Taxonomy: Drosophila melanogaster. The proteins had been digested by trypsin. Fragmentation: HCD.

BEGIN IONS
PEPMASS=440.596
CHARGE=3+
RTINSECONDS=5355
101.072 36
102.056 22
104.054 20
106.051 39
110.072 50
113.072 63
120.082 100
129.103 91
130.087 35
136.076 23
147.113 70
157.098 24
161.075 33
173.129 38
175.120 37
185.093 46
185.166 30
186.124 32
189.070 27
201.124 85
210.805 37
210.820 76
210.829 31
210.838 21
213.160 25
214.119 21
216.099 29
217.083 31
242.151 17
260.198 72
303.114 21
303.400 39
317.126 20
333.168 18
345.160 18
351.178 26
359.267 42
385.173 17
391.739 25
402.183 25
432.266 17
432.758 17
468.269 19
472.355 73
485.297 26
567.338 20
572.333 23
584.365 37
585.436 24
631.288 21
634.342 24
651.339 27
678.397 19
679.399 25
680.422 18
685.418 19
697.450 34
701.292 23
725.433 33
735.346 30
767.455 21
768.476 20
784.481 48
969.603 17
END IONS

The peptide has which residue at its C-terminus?
K, that is, lysine.

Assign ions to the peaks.
147.113 = y1; 260.198 = y2; 359.267 = y3; 472.355 = y4; 585.436 = y5; 969.603 = y9; 214.119 = b2; 351.178 = b3; 735.346 = b7; 129.103 = y1-H2O; 130.087 = y1-NH3; 697.450 = y6-NH3; 333.168 = b3-H2O; 186.124 = a2; 385.173 = internal-PTGE; 102.056 = immonium E; 110.072 = immonium H

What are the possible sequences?
* NVHPTGEILVLK | firm, 99%

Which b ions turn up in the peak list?
b2, b3 and b7.

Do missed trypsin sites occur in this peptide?
No site was missed.

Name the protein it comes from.
LD44814p (CG11980, Q8MQQ5), residues 245 to 256 (shared; other genes: 2).

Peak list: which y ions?
y1, y2, y3, y4, y5 and y9.